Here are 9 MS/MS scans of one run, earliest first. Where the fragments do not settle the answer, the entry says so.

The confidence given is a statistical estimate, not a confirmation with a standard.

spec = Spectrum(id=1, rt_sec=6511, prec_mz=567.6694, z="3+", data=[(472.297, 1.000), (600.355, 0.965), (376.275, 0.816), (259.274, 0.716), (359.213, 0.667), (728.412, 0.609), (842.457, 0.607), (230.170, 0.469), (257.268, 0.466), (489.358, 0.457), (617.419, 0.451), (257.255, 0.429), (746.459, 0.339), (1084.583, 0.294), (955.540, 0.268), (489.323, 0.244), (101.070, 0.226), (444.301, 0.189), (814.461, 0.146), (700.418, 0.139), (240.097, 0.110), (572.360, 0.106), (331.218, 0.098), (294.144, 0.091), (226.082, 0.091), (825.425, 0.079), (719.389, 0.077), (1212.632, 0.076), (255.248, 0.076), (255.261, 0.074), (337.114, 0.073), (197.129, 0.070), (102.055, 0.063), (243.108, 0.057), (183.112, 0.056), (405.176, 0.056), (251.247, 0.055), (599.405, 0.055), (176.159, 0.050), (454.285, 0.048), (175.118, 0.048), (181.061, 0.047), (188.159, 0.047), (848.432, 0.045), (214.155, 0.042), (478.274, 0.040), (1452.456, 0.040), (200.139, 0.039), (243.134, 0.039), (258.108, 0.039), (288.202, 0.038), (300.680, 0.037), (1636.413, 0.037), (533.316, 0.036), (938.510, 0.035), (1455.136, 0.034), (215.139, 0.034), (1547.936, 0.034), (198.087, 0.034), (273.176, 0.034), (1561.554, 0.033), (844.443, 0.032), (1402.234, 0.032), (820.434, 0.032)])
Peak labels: nothing assigned
ID: not identified

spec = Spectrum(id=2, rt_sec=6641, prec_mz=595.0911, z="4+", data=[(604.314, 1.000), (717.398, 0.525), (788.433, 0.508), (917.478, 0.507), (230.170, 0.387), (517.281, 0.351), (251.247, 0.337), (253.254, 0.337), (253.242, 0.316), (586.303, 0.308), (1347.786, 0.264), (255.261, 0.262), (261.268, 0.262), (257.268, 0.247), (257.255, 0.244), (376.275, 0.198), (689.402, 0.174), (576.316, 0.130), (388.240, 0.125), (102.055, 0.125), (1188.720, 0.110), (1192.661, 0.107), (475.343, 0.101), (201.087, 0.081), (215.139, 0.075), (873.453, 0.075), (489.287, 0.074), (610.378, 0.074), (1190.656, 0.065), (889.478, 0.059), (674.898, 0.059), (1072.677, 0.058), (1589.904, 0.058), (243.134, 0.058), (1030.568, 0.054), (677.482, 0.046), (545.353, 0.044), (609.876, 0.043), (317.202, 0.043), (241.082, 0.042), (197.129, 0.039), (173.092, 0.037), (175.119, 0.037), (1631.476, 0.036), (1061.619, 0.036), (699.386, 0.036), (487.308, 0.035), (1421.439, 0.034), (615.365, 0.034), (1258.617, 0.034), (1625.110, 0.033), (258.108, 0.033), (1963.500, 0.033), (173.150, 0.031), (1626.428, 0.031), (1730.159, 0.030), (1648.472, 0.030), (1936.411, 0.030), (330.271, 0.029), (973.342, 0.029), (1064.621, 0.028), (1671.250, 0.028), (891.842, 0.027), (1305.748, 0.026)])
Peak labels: nothing assigned
ID: unidentified

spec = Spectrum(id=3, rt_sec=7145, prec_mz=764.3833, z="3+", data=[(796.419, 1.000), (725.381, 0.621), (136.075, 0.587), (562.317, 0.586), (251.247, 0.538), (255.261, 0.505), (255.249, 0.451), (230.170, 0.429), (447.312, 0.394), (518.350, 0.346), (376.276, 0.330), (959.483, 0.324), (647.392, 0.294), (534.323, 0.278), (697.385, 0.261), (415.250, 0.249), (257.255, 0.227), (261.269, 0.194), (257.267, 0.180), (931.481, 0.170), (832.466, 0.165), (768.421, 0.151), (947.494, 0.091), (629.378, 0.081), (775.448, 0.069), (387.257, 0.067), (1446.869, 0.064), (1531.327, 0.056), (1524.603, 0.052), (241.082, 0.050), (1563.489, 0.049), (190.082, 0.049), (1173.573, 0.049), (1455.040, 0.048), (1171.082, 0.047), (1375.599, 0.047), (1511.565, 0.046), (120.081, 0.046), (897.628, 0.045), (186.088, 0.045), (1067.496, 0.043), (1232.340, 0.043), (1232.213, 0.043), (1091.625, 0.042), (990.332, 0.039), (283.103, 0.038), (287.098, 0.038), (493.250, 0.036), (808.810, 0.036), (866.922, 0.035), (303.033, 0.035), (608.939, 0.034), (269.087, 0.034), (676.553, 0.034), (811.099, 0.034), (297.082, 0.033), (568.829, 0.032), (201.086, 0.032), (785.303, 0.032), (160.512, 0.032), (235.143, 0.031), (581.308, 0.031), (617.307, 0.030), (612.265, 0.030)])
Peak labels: nothing assigned
ID: unassigned

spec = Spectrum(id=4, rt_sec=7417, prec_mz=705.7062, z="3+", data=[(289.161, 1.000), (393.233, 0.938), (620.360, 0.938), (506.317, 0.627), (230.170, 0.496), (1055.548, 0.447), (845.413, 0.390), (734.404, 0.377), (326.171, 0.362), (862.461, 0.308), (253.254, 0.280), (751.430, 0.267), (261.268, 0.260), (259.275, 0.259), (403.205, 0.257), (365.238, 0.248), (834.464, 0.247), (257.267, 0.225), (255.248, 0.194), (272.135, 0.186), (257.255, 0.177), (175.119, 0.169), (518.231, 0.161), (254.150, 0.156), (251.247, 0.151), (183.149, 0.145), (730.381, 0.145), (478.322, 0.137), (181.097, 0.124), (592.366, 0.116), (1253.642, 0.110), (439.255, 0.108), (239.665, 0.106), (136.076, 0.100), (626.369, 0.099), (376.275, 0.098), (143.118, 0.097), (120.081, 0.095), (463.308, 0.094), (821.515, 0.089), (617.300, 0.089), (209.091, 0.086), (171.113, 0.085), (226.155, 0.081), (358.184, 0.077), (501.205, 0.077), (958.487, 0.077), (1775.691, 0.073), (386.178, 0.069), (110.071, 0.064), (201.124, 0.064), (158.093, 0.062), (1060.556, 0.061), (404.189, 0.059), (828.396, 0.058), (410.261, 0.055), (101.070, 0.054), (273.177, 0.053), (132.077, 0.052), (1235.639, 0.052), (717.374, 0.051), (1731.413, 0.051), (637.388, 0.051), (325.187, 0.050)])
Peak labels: 175.119 y1 +R | 289.161 y2 +N | 403.205 y3 +N | 518.231 y4 +N[Deamidated] | 617.300 y5 +V | 730.381 y6 +I | 845.413 y7 +D | 958.487 y8 +I | 1055.548 y9 +P | 1253.642 y11 +PT | 393.233 b1 +[TMT6plex]-Y | 506.317 b2 +I | 620.360 b3 +N | 734.404 b4 +N | 862.461 b5 +Q | 1060.556 b7 +PT | 158.093 y1-NH3 | 272.135 y2-NH3 | 386.178 y3-NH3 | 501.205 y4-NH3 | 1235.639 y11-H2O | 717.374 b4-NH3 | 365.238 a1 | 478.322 a2 | 592.366 a3 | 834.464 a5 | 326.171 internal PID | 439.255 internal PIDI | 101.070 imm(Q) | 136.076 imm(Y) | 230.170 tag ion
ID: [TMT6plex]-YINNQPTPIDIVN[Deamidated]NNR
Certainty: medium, 70%
Alternatives: [TMT6plex]-YINNQPTPIDIVNN[Deamidated]NR, very low, 30%
These differ only in where the modification sits.
Source protein: Hemicentin (MGAL_10B047027, A0A8B6FU41) | Position in protein: 2191-2206 | Species: Mytilus galloprovincialis

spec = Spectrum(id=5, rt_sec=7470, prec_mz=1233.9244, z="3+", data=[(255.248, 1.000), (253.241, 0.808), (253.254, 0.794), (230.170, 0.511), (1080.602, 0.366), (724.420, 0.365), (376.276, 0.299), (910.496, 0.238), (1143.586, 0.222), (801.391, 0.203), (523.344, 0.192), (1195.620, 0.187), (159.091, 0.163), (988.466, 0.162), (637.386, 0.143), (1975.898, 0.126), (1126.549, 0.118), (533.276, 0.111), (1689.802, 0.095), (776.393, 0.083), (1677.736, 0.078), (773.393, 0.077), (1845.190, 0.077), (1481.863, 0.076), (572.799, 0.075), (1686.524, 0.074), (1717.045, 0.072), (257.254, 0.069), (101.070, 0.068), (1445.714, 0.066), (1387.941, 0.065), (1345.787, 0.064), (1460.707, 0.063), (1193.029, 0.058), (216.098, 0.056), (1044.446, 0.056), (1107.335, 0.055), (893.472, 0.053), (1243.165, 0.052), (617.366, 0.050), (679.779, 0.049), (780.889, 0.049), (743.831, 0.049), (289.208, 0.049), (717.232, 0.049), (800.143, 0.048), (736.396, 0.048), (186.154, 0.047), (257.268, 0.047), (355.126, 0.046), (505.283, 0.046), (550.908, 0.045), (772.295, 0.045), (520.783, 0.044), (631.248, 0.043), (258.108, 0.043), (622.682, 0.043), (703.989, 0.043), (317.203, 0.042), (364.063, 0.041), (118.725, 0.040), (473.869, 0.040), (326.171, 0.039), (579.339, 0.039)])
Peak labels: 376.276 y1 +K[TMT6plex] | 523.344 y2 +F | 637.386 y3 +N | 724.420 y4 +S | 910.496 y5 +W | 1080.602 y7 +GI | 1195.620 y8 +N[Deamidated] | 317.203 b1 +[TMT6plex]-S | 533.276 b3 +SE | 1143.586 b8 | 893.472 y5-NH3 | 801.391 b5-NH3 | 1126.549 b8-NH3 | 289.208 a1 | 505.283 a3 | 326.171 internal PLD | 101.070 imm(Q) | 159.091 imm(W) | 230.170 tag ion
ID: [TMT6plex]-SSEERPLDQTSQEQDQSNSQN[Deamidated]GIWSNFK[TMT6plex] isolated at M+1
Certainty: fairly high, 85%
Mods: a TMT 6/10/11-plex tag on the N-terminus, deamidation on N21 and a TMT 6/10/11-plex tag on K28 | Molecular formula: C149[13C]8H242N42[15N]2O59 | Source protein: Vitellogenin (MGAL_10B083961, A0A8B6F3S5) | Position in protein: 1132-1159 | Species: Mytilus galloprovincialis

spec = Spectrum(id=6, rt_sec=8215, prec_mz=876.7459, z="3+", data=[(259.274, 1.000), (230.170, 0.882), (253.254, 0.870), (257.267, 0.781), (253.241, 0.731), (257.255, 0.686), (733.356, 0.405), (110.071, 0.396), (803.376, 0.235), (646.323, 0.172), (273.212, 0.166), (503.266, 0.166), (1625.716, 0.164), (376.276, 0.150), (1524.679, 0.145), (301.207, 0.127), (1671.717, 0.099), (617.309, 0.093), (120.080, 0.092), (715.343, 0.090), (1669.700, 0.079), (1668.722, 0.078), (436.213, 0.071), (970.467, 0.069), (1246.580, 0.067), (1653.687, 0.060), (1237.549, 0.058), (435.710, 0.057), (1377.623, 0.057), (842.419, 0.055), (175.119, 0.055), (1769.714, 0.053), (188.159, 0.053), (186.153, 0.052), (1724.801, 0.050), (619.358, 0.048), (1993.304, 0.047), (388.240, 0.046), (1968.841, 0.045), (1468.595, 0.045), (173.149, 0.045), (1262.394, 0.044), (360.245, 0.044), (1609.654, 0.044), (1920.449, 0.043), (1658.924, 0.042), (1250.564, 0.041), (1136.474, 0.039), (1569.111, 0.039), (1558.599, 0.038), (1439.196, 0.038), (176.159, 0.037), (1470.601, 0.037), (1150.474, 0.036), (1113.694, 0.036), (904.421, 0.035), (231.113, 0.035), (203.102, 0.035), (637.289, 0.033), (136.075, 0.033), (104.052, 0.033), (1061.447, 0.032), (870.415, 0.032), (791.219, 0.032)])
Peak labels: 376.276 y1 +K[TMT6plex] | 970.467 y6 | 1246.580 y8 +FE | 1377.623 y9 +M | 1524.679 y10 +F | 1625.716 y11 +T | 1724.801 y12 +V | 301.207 b1 +[TMT6plex]-A | 388.240 b2 +S | 503.266 b3 +D | 617.309 b4 +N | 803.376 b6 +AD | 904.421 b7 +T | 273.212 a1 | 360.245 a2 | 104.052 imm(M) | 120.080 imm(F) | 230.170 tag ion
ID: [TMT6plex]-ASDNADTVTFMFESQNNEK[TMT6plex] plus a sodium ion in place of a proton (+21.982 Da), site not determined
Certainty: fairly high, 90%
Source protein: DNA sliding clamp PCNA (MGAL_10B035021, A0A8B6DWP9) | Position in protein: 92-110 | Species: Mytilus galloprovincialis

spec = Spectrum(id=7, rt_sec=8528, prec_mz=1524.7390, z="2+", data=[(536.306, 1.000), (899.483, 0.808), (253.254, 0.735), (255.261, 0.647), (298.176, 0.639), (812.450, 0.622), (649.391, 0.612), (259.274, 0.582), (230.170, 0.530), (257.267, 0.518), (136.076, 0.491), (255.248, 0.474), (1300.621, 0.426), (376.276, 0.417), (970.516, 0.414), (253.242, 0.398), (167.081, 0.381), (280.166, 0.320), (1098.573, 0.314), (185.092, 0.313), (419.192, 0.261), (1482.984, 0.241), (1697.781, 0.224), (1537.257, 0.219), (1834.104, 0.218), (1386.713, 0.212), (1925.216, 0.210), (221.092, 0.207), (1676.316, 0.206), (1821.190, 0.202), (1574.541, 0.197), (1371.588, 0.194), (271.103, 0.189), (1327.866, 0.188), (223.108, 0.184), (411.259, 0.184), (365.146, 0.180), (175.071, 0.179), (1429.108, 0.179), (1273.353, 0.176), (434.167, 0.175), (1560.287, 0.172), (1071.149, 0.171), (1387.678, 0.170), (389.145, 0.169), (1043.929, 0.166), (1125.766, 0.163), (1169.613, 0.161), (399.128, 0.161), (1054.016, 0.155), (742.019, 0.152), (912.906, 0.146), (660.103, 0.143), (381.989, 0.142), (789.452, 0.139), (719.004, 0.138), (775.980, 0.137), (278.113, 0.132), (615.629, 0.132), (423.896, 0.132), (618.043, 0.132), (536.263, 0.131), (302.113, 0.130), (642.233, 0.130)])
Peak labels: 376.276 y1 +K[TMT6plex] | 536.306 y2 +C[Carbamidomethyl] | 649.391 y3 +I | 812.450 y4 +Y | 899.483 y5 +S | 970.516 y6 +A | 1098.573 y7 +Q | 221.092 b2 +YG | 278.113 b3 +G | 365.146 b4 +S | 434.167 b5-H2O | 280.166 internal PSL-H2O | 298.176 internal PSL | 411.259 internal PSLI | 136.076 imm(Y) | 230.170 tag ion
ID: YGGSSVSSPSLIVNAAEESDQASYIC[Carbamidomethyl]K[TMT6plex]
Certainty: fairly high, 90%
Mods: carbamidomethylation on C26 and a TMT 6/10/11-plex tag on K27 | Molecular formula: C127[13C]4H207N32[15N]O48S | Precursor error: +1.2 ppm | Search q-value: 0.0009 | Source protein: Hemicentin (MGAL_10B047027, A0A8B6FU41) | Position in protein: 1799-1825 | Species: Mytilus galloprovincialis

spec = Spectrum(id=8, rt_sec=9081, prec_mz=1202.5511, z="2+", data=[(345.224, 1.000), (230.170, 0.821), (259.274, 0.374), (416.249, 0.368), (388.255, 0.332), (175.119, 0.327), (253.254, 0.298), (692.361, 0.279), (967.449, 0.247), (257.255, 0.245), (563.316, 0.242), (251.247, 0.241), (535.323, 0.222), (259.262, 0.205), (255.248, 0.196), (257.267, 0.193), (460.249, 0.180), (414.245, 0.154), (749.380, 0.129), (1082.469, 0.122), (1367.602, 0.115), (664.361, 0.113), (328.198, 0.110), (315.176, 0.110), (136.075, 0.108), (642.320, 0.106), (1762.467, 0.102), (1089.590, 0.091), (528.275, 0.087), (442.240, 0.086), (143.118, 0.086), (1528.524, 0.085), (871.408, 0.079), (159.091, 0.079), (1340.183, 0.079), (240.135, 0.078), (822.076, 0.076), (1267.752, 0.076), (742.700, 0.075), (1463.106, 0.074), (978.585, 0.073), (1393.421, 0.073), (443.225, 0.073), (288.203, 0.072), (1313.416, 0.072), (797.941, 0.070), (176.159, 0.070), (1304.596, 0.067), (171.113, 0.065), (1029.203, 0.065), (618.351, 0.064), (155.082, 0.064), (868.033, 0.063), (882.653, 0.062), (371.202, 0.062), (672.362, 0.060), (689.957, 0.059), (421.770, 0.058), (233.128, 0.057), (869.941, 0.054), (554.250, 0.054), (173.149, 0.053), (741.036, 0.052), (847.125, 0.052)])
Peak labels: 175.119 y1 +R | 288.203 y2 +I | 345.224 y3 +G | 460.249 y4 +N[Deamidated] | 967.449 y8 | 1082.469 y9 +D | 416.249 b1 +[TMT6plex]-W | 563.316 b2 +F | 692.361 b3 +E | 749.380 b4 +G | 328.198 y3-NH3 | 442.240 y4-H2O | 443.225 y4-NH3 | 388.255 a1 | 535.323 a2 | 664.361 a3 | 143.118 internal GI-CO | 155.082 internal GP | 171.113 internal GI | 136.075 imm(Y) | 159.091 imm(W) | 230.170 tag ion
ID: [TMT6plex]-WFEGPTM[Oxidation]IDDSYEQN[Deamidated]GIR
Certainty: high, 99%
Mods: a TMT 6/10/11-plex tag on the N-terminus, oxidation on M7 and deamidation on N15 | Molecular formula: C103[13C]4H155N24[15N]O36S | Precursor error: -0.6 ppm | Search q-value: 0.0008 | Source protein: Ig-like domain-containing protein (MGAL_10B033035, A0A8B6EE65) | Position in protein: 57-74 | Species: Mytilus galloprovincialis

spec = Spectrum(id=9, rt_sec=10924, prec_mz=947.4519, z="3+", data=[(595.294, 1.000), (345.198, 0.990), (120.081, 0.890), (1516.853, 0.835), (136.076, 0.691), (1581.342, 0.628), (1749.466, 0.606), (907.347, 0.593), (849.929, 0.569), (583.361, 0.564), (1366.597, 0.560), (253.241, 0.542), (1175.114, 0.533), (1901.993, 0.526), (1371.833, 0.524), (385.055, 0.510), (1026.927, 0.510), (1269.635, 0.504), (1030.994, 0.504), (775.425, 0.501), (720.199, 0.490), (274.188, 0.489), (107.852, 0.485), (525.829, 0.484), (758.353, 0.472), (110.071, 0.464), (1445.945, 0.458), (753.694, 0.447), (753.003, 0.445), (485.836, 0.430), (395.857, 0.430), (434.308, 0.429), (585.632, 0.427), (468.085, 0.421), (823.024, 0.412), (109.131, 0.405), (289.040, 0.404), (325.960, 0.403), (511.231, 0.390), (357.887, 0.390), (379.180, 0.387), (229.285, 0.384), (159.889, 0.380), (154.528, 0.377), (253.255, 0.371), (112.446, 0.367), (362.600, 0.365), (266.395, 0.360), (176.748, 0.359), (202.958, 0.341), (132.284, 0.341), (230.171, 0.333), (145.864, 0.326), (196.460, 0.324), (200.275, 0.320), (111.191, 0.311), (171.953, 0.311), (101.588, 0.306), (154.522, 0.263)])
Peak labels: 274.188 y2 +VR | 775.425 y7 | 1269.635 y11 | 345.198 b1 +[TMT6plex]-N[Deamidated] | 595.294 b3 +SY | 758.353 b4 +Y | 110.071 imm(H) | 120.081 imm(F) | 136.076 imm(Y) | 230.171 tag ion
ID: [TMT6plex]-N[Deamidated]SYYVDTGFMYLEHDLTTGEVR
Certainty: very low, 35%

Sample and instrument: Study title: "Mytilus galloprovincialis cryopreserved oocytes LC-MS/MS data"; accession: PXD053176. The sample derives from Mytilus galloprovincialis. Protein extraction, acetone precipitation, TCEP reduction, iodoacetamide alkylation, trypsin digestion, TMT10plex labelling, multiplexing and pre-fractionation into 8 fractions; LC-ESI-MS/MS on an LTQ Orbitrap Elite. Sample details: material: oocytes; multiplexed conditions: seawater control, DMSO 1.5 M, ethylene glycol 1.5 M, each cryoprotectant with flash freezing or monitored slow freezing; fraction: 3. Proteins were subjected to digestion with trypsin. Measured on LTQ Orbitrap Elite.